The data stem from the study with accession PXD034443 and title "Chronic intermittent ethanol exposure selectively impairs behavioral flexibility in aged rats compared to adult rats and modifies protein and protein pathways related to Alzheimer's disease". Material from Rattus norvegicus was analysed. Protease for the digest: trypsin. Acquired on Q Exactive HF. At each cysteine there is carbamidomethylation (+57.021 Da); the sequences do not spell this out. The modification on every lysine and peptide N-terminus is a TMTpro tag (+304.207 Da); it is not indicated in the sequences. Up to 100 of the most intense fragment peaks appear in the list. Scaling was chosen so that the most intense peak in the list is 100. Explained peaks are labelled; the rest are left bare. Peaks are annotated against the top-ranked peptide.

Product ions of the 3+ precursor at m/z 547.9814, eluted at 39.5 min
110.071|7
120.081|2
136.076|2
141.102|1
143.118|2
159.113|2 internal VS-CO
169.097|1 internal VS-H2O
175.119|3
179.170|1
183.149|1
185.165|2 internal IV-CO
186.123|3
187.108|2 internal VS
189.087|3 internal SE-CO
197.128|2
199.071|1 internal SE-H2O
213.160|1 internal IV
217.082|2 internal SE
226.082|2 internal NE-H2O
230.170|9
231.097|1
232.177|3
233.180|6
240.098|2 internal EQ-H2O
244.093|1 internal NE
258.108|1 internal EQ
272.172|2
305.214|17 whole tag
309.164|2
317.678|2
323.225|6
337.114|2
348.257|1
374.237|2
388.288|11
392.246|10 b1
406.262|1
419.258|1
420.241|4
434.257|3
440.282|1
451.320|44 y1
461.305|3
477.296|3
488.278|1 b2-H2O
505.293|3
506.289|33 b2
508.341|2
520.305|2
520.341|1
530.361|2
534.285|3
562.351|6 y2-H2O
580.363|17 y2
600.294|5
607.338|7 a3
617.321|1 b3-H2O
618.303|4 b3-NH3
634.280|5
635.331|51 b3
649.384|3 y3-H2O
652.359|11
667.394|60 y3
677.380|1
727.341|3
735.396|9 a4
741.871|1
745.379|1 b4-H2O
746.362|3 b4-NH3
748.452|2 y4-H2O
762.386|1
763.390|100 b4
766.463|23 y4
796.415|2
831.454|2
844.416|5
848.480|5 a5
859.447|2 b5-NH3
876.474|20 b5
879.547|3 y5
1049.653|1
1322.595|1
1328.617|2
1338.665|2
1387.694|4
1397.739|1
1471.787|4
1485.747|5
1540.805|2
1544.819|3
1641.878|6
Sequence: SNEQIVSEK, 0.99
Modifications: only the fixed ones
Formula: C58[13C]14H122N14[15N]4O24
Explained intensity: 73%
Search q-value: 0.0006
Source protein: Calpastatin (Cast, P27321)
Position in protein: 122-130
Organism: Rattus norvegicus